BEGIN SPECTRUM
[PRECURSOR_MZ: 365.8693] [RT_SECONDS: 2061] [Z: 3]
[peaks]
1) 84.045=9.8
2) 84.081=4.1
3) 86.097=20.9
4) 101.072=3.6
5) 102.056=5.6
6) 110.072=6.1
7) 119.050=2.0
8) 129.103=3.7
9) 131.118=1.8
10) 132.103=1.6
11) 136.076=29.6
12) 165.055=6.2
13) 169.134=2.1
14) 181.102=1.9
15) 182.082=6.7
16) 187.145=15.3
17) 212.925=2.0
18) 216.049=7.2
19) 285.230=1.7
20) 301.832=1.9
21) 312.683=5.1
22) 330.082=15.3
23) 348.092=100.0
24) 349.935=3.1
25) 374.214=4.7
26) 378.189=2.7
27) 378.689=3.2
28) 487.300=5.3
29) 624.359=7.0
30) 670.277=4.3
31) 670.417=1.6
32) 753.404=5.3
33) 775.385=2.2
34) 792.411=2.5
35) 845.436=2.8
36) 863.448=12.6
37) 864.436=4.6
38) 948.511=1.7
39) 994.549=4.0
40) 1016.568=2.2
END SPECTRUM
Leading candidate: TLQEHLRQA, probability 0.99
Modified residues: none
Precursor mass error: +2.6 ppm
Intensity explained: 34%
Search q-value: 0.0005
Precursor neutral mass: 1094.586 Da
Labelled peaks: 84.045 imm(E-H2O); 86.097 imm(L/I); 101.072 imm(Q); 102.056 imm(E); 110.072 imm(H); 187.145 a2+; 312.683 y5++; 374.214 y3+; 487.300 y4+; 624.359 y5+; 753.404 y6+; 863.448 y7-H2O+; 864.436 y7-NH3+; 994.549 y8+

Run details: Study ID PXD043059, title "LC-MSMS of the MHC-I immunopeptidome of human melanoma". Source species: Homo sapiens. Experimental condition: extract: MHC class I immunoprecipitated peptides. Protease treatment was omitted before the peptides were measured. Acquisition was done on orbitrap.